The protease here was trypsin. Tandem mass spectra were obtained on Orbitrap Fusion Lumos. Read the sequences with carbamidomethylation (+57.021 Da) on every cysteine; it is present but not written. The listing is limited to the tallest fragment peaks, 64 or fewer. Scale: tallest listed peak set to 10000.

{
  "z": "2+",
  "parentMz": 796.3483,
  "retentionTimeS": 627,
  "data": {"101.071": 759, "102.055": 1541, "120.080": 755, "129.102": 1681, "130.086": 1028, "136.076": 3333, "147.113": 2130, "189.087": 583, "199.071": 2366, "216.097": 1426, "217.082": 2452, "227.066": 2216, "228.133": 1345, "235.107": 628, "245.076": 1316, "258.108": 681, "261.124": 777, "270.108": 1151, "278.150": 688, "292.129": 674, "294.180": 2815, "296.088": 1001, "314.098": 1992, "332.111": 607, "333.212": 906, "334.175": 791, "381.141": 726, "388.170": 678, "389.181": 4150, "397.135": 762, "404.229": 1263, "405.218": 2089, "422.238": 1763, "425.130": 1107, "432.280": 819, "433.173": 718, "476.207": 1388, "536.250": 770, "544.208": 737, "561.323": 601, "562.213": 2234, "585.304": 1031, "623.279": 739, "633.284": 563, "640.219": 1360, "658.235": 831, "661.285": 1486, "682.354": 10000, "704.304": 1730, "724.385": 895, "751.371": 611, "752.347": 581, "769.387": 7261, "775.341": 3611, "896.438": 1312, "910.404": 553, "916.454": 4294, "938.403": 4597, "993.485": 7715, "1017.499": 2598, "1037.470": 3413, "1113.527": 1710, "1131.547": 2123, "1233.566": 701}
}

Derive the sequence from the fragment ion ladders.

The neutral mass calculated from the precursor m/z 796.3483 and charge 2+ is 1590.682 Da.

From a start of water plus a proton (19.018), the y ions read from the C-terminal end:
y1 147.113: +128.095 = K
y2 294.180: +147.067 = F
y3 422.238: +128.058 = Q
y4 585.304: +163.066 = Y
y5 682.354: +97.050 = P
y6 769.387: +87.033 = S
y7 916.454: +147.067 = F
y8 1017.499: +101.045 = T
y9 1131.547: +114.048 = N
MH+ - last y ion: 460.14 = a gap (residues unknown)

b series read N-terminus first; origin at a proton (1.007):
b2 245.076: +244.069 = maybe D + E, or M(+15.99) + P; order not shown
b3 332.111: +87.035 = S

b 332.111 plus y 1131.547 differs from the neutral mass plus two protons by 129.04 = E

Combined: <gap 244.069>SENTFSPYQFK. These steps give only the mass of each gap.

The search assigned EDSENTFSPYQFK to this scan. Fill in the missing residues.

- ED: calculated 244.070, observed 244.069
Peptide mass: 1590.684 Da (calculated).

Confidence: 99%
Assignments: y1 147.113, y2 294.180, y3 422.238, y4 585.304, y5 682.354, y6 769.387, y7 916.454, y8 1017.499, y9 1131.547, b2 245.076, b3 332.111, y1-18 129.102, y1-17 130.086, y3-18 404.229, y3-17 405.218, y6-18 751.371, y9-18 1113.527, b2-18 227.066, b3-18 314.098, b6-18 658.235, a1 102.055, a2 217.082, NT internal 216.097, FS internal 235.107, PY internal 261.124, YQ internal 292.129, PYQ internal 389.181, PYQF internal 536.250, Imm-Q 101.071, Imm-F 120.080, Imm-Y 136.076